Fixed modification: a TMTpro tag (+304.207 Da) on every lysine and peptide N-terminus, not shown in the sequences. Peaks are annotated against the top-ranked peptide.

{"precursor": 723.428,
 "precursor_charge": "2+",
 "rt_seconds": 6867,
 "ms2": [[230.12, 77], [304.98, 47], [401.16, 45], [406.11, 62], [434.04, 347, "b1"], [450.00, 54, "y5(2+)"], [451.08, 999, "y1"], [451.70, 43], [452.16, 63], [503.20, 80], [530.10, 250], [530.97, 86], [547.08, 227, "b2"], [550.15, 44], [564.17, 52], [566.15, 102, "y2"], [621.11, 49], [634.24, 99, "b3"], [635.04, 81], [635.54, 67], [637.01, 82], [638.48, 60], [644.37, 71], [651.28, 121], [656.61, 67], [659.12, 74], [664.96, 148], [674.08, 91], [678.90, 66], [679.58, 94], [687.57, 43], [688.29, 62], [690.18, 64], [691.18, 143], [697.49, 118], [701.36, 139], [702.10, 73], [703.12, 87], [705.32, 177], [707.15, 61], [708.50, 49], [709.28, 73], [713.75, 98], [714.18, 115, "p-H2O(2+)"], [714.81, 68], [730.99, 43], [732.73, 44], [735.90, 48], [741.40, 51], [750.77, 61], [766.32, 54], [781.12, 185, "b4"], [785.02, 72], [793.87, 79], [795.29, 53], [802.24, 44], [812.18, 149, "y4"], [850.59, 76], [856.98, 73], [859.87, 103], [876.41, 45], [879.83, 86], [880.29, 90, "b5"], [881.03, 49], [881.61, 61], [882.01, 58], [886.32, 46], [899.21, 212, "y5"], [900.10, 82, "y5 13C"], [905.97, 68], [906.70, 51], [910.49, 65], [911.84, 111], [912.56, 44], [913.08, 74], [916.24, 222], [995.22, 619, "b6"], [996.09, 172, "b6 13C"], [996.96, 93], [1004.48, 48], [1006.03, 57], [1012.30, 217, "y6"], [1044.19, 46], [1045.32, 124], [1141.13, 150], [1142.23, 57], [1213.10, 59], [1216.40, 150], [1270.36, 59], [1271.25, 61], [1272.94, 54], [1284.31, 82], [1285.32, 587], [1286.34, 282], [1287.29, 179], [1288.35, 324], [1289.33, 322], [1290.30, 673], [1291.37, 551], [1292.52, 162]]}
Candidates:
1. EISFVDK | 98%
Mods: only the fixed ones; Molecular formula: C54[13C]14H110N10[15N]4O19; Measured neutral mass: 1444.841 Da; Residues whose order the peaks leave open: none

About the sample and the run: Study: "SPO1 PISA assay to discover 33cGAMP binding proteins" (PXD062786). Taxon: Bacillus phage SPO1. Infected lysate plus ligand (200 µM) heated 48–58 °C; soluble fraction reduced, alkylated, precipitated, trypsin/LysC digested, TMTpro 16-plex labelled, pooled, high-pH fractionated (6); Orbitrap Eclipse with FAIMS, 180-min nanoLC, SPS-MS3 quantification. Conditions of this sample: material: phage-infected cell lysate; extract: soluble protein after heat treatment (PISA); multiplexed conditions: buffer control, 3′3′-cGAMP 200 µM, 3′3′-cGG 200 µM; heat gradient 48–58 °C. Enzyme used for proteolysis: trypsin. Fragment spectra were generated by CID and measured on Orbitrap Eclipse. Fragment m/z values are accurate only to about 0.5.